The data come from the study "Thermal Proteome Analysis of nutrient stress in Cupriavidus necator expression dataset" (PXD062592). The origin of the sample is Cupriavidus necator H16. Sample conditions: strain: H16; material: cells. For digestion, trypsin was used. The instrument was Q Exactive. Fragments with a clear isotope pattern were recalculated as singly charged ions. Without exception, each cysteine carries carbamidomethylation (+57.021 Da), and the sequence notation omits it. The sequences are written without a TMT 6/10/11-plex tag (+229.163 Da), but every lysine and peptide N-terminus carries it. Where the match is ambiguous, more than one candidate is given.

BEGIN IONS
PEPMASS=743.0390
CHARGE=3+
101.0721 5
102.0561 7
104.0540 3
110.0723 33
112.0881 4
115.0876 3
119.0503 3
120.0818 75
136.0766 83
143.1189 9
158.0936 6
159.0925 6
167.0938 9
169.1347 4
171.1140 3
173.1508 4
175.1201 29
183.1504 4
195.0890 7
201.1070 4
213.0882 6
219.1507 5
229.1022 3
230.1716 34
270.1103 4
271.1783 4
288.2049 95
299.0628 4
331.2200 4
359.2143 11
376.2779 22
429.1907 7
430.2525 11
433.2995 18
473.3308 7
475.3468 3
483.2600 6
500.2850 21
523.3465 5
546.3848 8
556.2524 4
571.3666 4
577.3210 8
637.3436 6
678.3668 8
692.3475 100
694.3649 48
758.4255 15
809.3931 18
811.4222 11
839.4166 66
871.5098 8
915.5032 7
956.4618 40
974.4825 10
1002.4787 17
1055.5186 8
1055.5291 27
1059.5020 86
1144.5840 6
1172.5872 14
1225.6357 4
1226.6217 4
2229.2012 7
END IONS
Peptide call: EAFDFYGIVFDGHPDLR
Assignment confidence: high, 99%
Chemical formula: C102[13C]4H148N23[15N]O29
Calculated monoisotopic mass: 2226.0949 Da
Error: +0.1 ppm
Share of listed intensity explained: 83%
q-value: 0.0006
Protein: NADH-quinone oxidoreductase subunit C (nuoC, Q0KCS8)
Neutral mass: 2226.095 Da
Residues the ladder does not order: P14-D15
Fragment ions: 102.06 is imm E, 110.07 is imm H, 112.09 is imm R-NH3, 120.08 is imm F, 136.08 is imm Y, 143.12 is internal GI-CO, 158.09 is y1-NH3, 167.09 is internal GH-CO, 171.11 is internal GI, 175.12 is y1, 195.09 is internal GH, 213.09 is internal PD, 230.17 is whole tag, 271.18 is y2-NH3, 288.20 is y2, 331.22 is a1, 359.21 is b1, 430.25 is b2, 483.26 is y4-NH3, 500.29 is y4, 577.32 is b3, 637.34 is y5, 692.35 is b4, 694.36 is y6, 809.39 is y7, 811.42 is a5, 839.42 is b5, 956.46 is y8, 974.48 is a6, 1002.48 is b6, 1055.53 is y9, 1059.50 is b7, 1144.58 is a8, 1172.59 is b8, 1225.64 is y11